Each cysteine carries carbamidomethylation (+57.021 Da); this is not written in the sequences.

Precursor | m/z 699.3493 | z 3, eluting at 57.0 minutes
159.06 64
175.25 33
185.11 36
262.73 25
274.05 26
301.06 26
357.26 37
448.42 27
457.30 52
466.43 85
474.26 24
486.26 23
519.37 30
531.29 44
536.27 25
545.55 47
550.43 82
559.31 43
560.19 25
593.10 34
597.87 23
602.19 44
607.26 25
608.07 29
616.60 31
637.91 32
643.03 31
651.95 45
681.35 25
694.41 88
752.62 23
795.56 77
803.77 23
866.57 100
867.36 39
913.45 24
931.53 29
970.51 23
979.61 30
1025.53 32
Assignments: y8 866.57 | y6 694.41 | b9^2 466.43 | y7 795.56 | immonium W 159.06 | b9-H2O^2 or y4-NH3 457.30 | y5 531.29 | b10^2 559.31 | y1 175.25 | b5-H2O 519.37 | y9 979.61 | b9 931.53 | y4 474.26 | b9-H2O 913.45
Peptide call: EQHAAHGLSWLATYGEAVR
Match probability: 0.99
Theoretical neutral mass: 2095.0235 Da; Error: +1.2 ppm; Cleavages seen: 8 of 18; Measured neutral mass: 2095.026 Da

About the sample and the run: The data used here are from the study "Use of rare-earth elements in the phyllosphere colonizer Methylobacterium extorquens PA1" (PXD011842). Source organism: Methylorubrum extorquens PA1. The sample: strain: PA1; material: bacterial cells. Digestion: trypsin. Instrument and fragmentation method: Orbitrap Fusion, HCD. Fragments were measured at unit resolution, so match them within 0.5 m/z.